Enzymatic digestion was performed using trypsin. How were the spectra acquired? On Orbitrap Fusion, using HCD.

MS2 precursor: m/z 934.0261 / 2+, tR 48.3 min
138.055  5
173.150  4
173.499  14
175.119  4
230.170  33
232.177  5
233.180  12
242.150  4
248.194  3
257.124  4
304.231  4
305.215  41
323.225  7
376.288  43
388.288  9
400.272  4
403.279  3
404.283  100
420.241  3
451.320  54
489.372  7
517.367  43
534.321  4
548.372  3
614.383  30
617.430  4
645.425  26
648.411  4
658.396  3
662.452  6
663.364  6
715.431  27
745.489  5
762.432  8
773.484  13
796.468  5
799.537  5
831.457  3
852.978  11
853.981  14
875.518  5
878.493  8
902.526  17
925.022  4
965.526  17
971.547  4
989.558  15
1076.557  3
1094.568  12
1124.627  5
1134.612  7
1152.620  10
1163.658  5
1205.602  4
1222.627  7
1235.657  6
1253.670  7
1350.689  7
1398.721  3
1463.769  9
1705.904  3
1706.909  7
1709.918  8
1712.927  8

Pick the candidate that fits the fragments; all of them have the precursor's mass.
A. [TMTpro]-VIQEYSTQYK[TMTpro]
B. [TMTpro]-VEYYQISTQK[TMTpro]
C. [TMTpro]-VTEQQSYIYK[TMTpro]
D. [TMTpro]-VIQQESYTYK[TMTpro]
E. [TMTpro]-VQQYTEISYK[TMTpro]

Candidate D, [TMTpro]-VIQQESYTYK[TMTpro].

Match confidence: confident
Matched peaks: 242.150: IQ internal, 257.124: QQ internal, 305.215: whole tag, 376.288: a1, 404.283: b1, 451.320: y1, 489.372: a2, 517.367: b2, 614.383: y2, 617.430: a3, 645.425: b3, 715.431: y3, 745.489: a4, 773.484: b4, 878.493: y4, 902.526: b5, 925.022: p-H2O 2+, 965.526: y5, 971.547: b6-H2O, 989.558: b6, 1076.557: y6-H2O, 1094.568: y6, 1124.627: a7, 1134.612: b7-H2O, 1152.620: b7, 1205.602: y7-NH3, 1222.627: y7, 1235.657: b8-H2O, 1253.670: b8, 1350.689: y8, 1398.721: b9-H2O, 1463.769: y9